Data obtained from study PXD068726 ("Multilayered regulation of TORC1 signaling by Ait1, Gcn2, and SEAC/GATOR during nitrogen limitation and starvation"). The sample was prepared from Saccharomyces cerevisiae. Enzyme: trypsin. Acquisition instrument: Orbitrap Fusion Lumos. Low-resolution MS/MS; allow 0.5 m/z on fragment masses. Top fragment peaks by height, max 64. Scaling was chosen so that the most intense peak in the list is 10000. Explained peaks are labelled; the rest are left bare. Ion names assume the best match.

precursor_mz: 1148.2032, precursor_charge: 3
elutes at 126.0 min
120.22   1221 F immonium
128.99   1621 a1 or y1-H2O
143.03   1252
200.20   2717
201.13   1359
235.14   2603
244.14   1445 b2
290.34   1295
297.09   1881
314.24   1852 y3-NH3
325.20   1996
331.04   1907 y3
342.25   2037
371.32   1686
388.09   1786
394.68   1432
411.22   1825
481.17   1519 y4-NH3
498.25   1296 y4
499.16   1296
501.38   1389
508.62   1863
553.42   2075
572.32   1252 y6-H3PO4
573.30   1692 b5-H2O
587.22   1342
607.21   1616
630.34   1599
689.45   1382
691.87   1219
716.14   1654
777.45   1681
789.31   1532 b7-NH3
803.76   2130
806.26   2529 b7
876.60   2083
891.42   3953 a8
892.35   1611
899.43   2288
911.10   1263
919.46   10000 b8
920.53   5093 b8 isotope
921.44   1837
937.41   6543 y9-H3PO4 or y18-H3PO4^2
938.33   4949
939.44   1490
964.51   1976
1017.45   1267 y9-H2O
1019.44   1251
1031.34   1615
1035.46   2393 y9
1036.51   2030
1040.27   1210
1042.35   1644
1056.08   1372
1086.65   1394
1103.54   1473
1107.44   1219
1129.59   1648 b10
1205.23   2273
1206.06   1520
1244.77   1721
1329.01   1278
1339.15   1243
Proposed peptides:
1) RSFISNTLPLNIDSASESDNFVPHMDGS[+79.9663]PSK | more likely than not, 80%
2) RSFISNTLPLNIDSASESDNFVPHMDGSPS[+79.9663]K | less likely, 10%
The fragments leave the site open.
Source protein: Uncharacterized protein YMR124W (YMR124W, P39523)
Organism: Saccharomyces cerevisiae
Observed mass: 3441.588 Da